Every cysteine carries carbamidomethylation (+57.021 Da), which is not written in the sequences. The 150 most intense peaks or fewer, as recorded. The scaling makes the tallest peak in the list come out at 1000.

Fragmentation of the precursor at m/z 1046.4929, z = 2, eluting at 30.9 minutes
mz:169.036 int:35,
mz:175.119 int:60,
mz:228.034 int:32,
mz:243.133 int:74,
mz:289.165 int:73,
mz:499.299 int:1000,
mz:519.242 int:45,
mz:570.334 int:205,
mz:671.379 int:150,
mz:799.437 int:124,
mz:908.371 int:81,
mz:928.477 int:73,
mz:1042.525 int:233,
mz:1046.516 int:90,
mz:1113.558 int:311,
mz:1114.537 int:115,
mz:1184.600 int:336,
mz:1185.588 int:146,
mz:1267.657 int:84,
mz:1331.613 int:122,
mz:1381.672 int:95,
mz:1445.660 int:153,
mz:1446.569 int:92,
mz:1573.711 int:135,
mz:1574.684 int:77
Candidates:
#1 IEFEQNM(ox)AANEQTAPINR | secure
Modifications: oxidation on M7 | Bonds covered: 14 of 17 | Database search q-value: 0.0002 | Source protein: E3 ubiquitin-protein ligase Bre1 (Bre1, Q9VRP9) | Protein positions: 473-490 | Observed mass: 2090.971 Da
Peak identities:
175.119,y1
243.133,b2
289.165,y2
499.299,y4
519.242,b4
570.334,y5
671.379,y6
799.437,y7
908.371,b7
928.477,y8
1042.525,y9
1113.558,y10
1184.600,y11
1331.613,y12
1381.672,y13-CH4SO
1445.660,y13
1573.711,y14

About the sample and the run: Sample: Drosophila melanogaster. Sample conditions: strain: S2 cells; material: nuclear extract; extract: immunoprecipitation eluate. Peptides were produced with trypsin as the protease. Instrument: Orbitrap Fusion Lumos.